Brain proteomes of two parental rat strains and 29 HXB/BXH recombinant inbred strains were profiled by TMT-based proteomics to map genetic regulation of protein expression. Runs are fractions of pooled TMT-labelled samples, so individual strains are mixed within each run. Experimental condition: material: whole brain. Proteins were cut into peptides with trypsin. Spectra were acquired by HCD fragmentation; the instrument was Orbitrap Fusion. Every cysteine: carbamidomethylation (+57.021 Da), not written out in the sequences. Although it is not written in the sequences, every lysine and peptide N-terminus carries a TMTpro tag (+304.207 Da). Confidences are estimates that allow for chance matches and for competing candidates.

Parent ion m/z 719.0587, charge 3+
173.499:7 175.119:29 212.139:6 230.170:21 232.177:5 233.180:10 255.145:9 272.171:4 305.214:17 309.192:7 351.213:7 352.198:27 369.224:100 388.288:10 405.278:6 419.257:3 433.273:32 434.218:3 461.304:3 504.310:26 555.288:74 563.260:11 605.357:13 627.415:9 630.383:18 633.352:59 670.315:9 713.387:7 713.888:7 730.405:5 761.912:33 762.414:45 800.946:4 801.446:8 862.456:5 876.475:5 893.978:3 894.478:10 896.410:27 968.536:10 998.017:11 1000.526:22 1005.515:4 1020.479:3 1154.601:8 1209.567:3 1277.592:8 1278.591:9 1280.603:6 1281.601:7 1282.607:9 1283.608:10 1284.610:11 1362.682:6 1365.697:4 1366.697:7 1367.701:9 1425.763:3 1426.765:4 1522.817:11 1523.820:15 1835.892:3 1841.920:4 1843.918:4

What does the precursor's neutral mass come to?
A neutral mass of 2154.154 Da follows from (m/z − 1.00728) × 3.

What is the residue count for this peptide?
14 residues.

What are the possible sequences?
QAEPPKPEDGEPPR (very strong)

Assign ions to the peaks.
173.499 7 none
175.119 29 y1
212.139 6 none
230.170 21 none
232.177 5 none
233.180 10 none
255.145 9 y2-NH3
272.171 4 y2
305.214 17 whole tag
309.192 7 none
351.213 7 y3-H2O
352.198 27 y3-NH3
369.224 100 y3
388.288 10 none
405.278 6 a1
419.257 3 none
433.273 32 b1
434.218 3 none
461.304 3 none
504.310 26 b2
555.288 74 y5
563.260 11 none
605.357 13 a3
627.415 9 int. PPK
630.383 18 b6++
633.352 59 b3
670.315 9 y6
713.387 7 y10++
713.888 7 y10++ isotope
730.405 5 b4
761.912 33 y11++
762.414 45 y11++ isotope
800.946 4 b9++
801.446 8 b9++ isotope
862.456 5 none
876.475 5 none
893.978 3 b11++
894.478 10 none
896.410 27 y8
968.536 10 int. PPKPED
998.017 11 none
1000.526 22 none
1005.515 4 none
1020.479 3 none
1154.601 8 none
1209.567 3 none
1277.592 8 none
1278.591 9 none
1280.603 6 none
1281.601 7 none
1282.607 9 none
1283.608 10 none
1284.610 11 none
1362.682 6 none
1365.697 4 none
1366.697 7 none
1367.701 9 none
1425.763 3 y10
1426.765 4 y10 isotope
1522.817 11 y11
1523.820 15 y11 isotope
1835.892 3 none
1841.920 4 none
1843.918 4 none
Likely interfering peptide: NLTQDEMQR (2+, m/z 719.87): y3 at 434.218, y4 at 563.260, b5 at 876.475, b6 at 1005.515, y8 at 1020.479